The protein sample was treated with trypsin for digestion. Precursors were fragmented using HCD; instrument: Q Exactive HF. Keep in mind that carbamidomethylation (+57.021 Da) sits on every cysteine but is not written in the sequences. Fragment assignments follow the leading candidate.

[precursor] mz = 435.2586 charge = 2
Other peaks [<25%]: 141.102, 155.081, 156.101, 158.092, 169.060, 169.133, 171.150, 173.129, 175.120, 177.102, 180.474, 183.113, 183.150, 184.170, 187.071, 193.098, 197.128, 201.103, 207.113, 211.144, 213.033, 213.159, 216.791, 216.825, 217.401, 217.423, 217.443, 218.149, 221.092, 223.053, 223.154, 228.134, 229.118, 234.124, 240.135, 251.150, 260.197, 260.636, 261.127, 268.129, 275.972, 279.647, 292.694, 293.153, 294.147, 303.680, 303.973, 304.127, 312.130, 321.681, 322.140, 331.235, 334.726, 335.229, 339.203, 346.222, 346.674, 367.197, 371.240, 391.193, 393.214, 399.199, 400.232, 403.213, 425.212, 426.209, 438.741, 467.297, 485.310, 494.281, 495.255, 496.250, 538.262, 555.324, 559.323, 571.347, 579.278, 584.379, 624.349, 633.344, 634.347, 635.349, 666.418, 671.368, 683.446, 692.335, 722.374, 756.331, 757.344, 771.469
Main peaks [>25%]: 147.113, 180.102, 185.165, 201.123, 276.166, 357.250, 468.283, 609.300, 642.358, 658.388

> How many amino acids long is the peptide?
Peptide length = 8 residues.

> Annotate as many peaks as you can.
- y1 +K, 147.113
- y2 +L, 260.197
- y3 +P, 357.250
- y4 +Q, 485.310
- y5 +V, 584.379
- y5(2+), 292.694
- y6 +V, 683.446
- b2 +EG, 187.071
- y4-H2O, 467.297
- y4-NH3, 468.283
- y6-NH3, 666.418
- b2-H2O, 169.060
- b3-H2O, 268.129
- b4-H2O, 367.197
- b5-H2O, 495.255

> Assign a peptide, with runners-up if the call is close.
EGVVQPLK
Confidence: 0.99
Also possible: none close
Likely co-fragmented peptide: LM(ox)AFDTR (2+, m/z 435.21): y1 175.120, b2 261.127, y2 276.166, y3 391.193, y4 538.262, y5 609.300, y6 756.331